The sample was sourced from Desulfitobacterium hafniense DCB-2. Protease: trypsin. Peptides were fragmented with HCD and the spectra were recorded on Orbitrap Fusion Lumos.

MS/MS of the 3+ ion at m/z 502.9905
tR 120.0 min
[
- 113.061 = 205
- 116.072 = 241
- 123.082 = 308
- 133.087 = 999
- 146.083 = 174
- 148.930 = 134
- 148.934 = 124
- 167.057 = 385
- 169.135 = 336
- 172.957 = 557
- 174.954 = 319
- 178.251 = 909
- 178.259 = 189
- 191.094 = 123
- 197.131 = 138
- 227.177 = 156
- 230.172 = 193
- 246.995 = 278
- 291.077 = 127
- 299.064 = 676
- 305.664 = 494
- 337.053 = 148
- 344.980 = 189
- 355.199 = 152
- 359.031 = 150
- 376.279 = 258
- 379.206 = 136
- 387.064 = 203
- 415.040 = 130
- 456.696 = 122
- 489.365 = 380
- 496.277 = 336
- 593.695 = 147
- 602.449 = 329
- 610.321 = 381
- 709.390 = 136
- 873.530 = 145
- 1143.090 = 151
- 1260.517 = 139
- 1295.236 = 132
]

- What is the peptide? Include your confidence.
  {"[TMT6plex]-EHNVPVIIK[TMT6plex]": "99%"}

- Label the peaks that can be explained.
  230.172 → cleaved tag
305.664 → b3²⁺
355.199 → b4²⁺
376.279 → y1
489.365 → y2
496.277 → b2
602.449 → y3
610.321 → b3
709.390 → b4

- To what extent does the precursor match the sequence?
  Expected m/z 502.9851; deviation +10.7 ppm.

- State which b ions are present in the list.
  b2, b3 and b4.

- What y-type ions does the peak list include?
  y1, y2 and y3.

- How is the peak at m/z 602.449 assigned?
  The signal at m/z 602.449 corresponds to y3, namely the last 3 residues (IIK), charge 1+.